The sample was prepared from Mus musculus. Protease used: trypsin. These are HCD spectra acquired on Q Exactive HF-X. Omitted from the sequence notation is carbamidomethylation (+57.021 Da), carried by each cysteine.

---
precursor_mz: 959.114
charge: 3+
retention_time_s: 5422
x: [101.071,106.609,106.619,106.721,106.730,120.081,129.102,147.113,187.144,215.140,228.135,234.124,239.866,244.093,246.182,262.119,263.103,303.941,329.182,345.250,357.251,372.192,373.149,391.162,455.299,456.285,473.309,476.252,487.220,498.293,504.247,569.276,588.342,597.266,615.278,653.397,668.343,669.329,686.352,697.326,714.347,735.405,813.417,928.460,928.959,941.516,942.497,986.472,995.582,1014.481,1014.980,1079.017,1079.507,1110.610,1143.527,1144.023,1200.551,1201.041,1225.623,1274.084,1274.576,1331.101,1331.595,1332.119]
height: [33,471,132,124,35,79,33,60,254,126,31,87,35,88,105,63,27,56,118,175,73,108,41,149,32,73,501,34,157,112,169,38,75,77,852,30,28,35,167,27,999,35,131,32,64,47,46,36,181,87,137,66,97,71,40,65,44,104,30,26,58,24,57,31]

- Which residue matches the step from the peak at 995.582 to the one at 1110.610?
  The two peaks differ by 115.028; this matches asparagine (N) with deamidation, residue mass 115.027.

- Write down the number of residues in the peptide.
  25 amino acid residues.

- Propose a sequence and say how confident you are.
  1. TLNFNEEGDAEEAMVDN[Deamidated]WRPAQPLK: 0.99

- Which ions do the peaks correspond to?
  y1 147.11, y3 357.25, y6 653.40, y8 995.58, y8++ 498.29, y9 1110.61, y10 1225.62, y16++ 928.46, y18++ 1014.48, y19++ 1079.02, y20++ 1143.53, y21++ 1200.55, y22++ 1274.08, y23++ 1331.10, b2 215.14, b3 329.18, b4 476.25, y1-H2O 129.10, a2 187.14, internal-GDA 244.09, internal-FNE-H2O 373.15, internal-FNE 391.16, imm(Q) 101.07, imm(F) 120.08, y16++ M+1 928.96, y18++ M+1 1014.98, y20++ M+1 1144.02, y22++ M+1 1274.58, y23++ M+1 1331.60

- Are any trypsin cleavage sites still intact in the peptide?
  There are none.

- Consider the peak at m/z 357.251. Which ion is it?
  The peak at m/z 357.251 is assigned to y3, which represents the last 3 residues (PLK), charge 1+.